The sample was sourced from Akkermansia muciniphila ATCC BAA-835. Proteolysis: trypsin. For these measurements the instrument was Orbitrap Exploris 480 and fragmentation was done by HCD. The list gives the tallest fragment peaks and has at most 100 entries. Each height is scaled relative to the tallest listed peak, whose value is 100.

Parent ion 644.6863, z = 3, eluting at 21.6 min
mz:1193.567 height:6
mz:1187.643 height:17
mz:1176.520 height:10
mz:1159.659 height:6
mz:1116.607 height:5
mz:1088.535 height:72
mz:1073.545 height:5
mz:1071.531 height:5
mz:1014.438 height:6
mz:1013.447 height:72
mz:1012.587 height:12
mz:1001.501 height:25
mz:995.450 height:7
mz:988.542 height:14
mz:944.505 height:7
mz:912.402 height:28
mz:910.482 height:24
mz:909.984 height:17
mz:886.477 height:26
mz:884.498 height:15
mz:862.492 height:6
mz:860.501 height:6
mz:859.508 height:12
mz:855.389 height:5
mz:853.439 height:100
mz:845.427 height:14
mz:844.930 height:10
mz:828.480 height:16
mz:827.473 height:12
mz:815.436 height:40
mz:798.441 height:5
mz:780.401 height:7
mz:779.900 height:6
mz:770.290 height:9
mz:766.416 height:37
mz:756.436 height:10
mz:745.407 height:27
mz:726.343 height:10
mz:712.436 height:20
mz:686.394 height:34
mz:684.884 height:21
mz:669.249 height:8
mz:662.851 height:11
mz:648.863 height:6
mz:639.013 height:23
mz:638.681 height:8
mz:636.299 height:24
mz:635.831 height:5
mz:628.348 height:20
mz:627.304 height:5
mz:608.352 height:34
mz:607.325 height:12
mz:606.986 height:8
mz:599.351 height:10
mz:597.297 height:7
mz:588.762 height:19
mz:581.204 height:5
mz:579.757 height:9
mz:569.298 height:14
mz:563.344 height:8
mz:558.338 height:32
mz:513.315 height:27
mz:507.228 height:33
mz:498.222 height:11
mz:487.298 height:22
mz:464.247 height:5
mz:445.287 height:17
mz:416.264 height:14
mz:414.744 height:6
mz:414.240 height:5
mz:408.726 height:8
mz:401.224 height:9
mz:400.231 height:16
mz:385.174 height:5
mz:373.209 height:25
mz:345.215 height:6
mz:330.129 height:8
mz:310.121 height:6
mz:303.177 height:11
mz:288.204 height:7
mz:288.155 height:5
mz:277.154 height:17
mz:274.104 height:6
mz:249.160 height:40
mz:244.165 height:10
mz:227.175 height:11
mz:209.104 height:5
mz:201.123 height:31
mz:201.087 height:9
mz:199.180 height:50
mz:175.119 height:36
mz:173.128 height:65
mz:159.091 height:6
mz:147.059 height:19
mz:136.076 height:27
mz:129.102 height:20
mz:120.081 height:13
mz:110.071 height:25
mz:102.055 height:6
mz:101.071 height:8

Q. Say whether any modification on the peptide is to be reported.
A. Negative.

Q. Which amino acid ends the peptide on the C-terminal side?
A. Arginine (R).

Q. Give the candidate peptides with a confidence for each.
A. LRESILFEQAHYAAKR
ID confidence: confident, 99%

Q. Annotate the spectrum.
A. immonium Q 101.071 | immonium E 102.055 | immonium H 110.071 | immonium F 120.081 | immonium Y 136.076 | y1+ 175.119 | y6++ 373.209 | y7++ 408.726 | y4+ 445.287 | y8-NH3++ 464.247 | b5+ 599.351 | y5+ 608.352 | p-H2O+++ 638.681 | p-NH3+++ 639.013 | b11++ 662.851 | b6+ 712.436 | y6+ 745.407 | b13++ 779.900 | b13++ iso1 780.401 | b7+ 859.508 | y15++ 909.984 | y15++ iso1 910.482 | y8+ 944.505 | b8+ 988.542 | y9+ 1073.545 | b9+ 1116.607 | b10+ 1187.643
Probably mixed in: SLSDAEQAALQR (2+, m/z 644.83): b2+ 201.123 | b3+ 288.155 | y2+ 303.177 | y3+ 416.264 | y4+ 487.298 | y5+ 558.338 | y6+ 686.394 | y7+ 815.436 | y8+ 886.477 | y9+ 1001.501 | y10+ 1088.535